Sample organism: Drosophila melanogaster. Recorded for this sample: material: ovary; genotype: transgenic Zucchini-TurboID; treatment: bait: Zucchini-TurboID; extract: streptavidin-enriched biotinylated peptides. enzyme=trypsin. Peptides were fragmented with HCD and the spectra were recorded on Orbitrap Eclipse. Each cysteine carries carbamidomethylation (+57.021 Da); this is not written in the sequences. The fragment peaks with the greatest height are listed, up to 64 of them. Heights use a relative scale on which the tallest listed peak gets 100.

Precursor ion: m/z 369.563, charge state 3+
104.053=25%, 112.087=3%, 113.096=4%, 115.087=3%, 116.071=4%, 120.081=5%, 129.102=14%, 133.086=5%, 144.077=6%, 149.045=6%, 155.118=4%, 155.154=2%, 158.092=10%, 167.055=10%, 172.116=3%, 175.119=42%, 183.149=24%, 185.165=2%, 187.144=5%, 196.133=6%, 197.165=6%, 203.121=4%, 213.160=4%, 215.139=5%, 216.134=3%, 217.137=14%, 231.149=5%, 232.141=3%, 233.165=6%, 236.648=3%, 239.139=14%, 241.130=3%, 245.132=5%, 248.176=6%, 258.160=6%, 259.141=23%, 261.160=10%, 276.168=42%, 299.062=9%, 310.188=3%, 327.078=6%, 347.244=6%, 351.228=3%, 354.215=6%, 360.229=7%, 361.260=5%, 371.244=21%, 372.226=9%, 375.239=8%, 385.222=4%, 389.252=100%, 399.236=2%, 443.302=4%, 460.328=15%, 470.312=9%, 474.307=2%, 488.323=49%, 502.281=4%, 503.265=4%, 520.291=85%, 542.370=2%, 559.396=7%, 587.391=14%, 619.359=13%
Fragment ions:
  175.119 y(1) +R
  520.291 y(4) +MLT
  619.359 y(5) +V
  276.168 b(2) +KF
  389.252 b(3) +I
  488.323 b(4) +V
  587.391 b(5) +V
  158.092 y(1)-NH3
  502.281 y(4)-H2O
  503.265 y(4)-NH3
  258.160 b(2)-H2O
  259.141 b(2)-NH3
  371.244 b(3)-H2O
  372.226 b(3)-NH3
  470.312 b(4)-H2O
  248.176 a(2)
  361.260 a(3)
  460.328 a(4)
  559.396 a(5)
  185.165 IV-CO internal
  187.144 LT-CO internal
  213.160 IV internal
  215.139 LT internal
  217.137 ML-CO internal
  233.165 FI-CO internal
  245.132 ML internal
  261.160 FI internal
  360.229 FIV internal
  104.053 Imm-M
  112.087 Imm-R-NH3
  120.081 Imm-F
Candidate sequences:
1. KFIVVMLTR | 99%
Molecular formula: C52H91N13O11S
Monoisotopic mass: 1105.6682 Da
Explained intensity: 75%
Backbone bonds with an ion: 5 of 8
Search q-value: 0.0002
Protein: UV excision repair protein RAD23 (Rad23, Q9XZE0)
Location: 67-75
Neutral mass: 1105.667 Da